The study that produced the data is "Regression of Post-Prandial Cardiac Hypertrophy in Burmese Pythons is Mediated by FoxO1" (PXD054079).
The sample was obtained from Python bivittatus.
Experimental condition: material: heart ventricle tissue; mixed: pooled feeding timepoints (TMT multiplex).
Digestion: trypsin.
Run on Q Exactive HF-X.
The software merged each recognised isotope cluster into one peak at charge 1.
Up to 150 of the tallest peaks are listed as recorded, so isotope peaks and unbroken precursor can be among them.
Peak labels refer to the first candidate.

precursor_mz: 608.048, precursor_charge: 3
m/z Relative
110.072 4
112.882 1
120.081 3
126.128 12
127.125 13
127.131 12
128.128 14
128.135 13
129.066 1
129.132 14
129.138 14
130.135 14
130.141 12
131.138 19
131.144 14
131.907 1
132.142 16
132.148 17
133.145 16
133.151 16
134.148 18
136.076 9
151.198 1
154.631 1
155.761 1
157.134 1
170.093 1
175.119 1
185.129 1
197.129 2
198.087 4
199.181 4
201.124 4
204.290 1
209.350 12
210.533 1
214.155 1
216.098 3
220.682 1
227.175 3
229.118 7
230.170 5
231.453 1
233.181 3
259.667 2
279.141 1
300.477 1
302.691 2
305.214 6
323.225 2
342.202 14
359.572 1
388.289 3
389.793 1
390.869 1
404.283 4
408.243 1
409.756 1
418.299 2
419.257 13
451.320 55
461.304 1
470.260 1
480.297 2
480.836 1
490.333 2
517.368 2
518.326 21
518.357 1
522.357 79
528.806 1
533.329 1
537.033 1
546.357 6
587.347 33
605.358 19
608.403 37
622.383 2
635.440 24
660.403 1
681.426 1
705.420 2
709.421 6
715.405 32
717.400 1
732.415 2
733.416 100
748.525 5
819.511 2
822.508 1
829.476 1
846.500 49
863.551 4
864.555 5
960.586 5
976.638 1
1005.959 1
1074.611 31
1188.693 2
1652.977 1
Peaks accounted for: 451.320 (y1 +K[TMTpro]), 522.357 (y2 +A), 635.440 (y3 +L), 748.525 (y4 +L), 863.551 (y5 +D), 976.638 (y6 +L), 419.257 (b1 +[TMTpro]-N), 518.326 (b2 +V), 605.358 (b3 +S), 733.416 (b4 +Q), 846.500 (b5 +I), 1074.611 (b7 +LD), 587.347 (b3-H2O), 715.405 (b4-H2O), 829.476 (b5-NH3), 490.333 (a2), 705.420 (a4), 157.134 (int LA-CO), 185.129 (int LA), 198.087 (int SQ-H2O), 199.181 (int IL-CO), 201.124 (int LD-CO), 216.098 (int SQ), 227.175 (int IL), 229.118 (int LD), 342.202 (int ILD), 470.260 (int QILD), 305.214 (tag ion), 126.128 (tag reporter), 127.125 (tag reporter), 127.131 (tag reporter), 128.128 (tag reporter), 128.135 (tag reporter), 129.132 (tag reporter), 129.138 (tag reporter), 130.135 (tag reporter), 130.141 (tag reporter), 131.138 (tag reporter), 131.144 (tag reporter), 132.142 (tag reporter), 132.148 (tag reporter), 133.145 (tag reporter), 133.151 (tag reporter), 134.148 (tag reporter)
Best hit: [TMTpro]-NVSQILDLLAK[TMTpro]
Conf.: 99%
Close rivals: n/a
Modified residues: a TMTpro tag on the N-terminus and a TMTpro tag on K11
Chemical formula: C70[13C]14H146N16[15N]4O23
Theoretical neutral mass: 1821.1221 Da
Cleavages seen: 10 of 10
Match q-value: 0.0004
Organism: Python bivittatus
Residues the ladder does not order: none